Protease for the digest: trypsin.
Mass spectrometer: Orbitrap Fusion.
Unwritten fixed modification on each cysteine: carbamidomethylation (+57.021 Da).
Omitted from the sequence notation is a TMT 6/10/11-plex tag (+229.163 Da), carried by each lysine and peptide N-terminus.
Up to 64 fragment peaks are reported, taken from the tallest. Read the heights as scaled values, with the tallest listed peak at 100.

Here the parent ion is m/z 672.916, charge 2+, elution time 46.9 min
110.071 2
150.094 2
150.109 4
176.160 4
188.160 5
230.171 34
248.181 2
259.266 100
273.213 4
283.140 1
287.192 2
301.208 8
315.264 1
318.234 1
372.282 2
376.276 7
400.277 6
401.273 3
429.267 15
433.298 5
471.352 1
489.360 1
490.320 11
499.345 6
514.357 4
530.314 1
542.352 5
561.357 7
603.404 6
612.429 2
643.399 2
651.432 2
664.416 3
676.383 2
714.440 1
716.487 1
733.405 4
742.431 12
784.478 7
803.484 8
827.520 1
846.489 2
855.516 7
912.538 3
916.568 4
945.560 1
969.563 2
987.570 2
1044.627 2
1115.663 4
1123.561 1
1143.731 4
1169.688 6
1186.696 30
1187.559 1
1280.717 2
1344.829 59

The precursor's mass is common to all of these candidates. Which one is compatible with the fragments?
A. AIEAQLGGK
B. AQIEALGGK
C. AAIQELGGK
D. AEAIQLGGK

AQIEALGGK, listed as B. Matching b and y ions: 10 for A, 14 for B, 10 for C and 10 for D.

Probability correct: 99%
Ions assigned:
mz,ion
376.276,y1 +K
433.298,y2 +G
490.320,y3 +G
603.404,y4 +L
803.484,y6 +EA
916.568,y7 +I
1044.627,y8 +Q
301.208,b1 +A
429.267,b2 +Q
542.352,b3 +I
742.431,b5 +EA
855.516,b6 +L
912.538,b7 +G
969.563,b8 +G
273.213,a1
401.273,a2
514.357,a3
714.440,a5
827.520,a6
1344.829,precursor
230.171,cleaved tag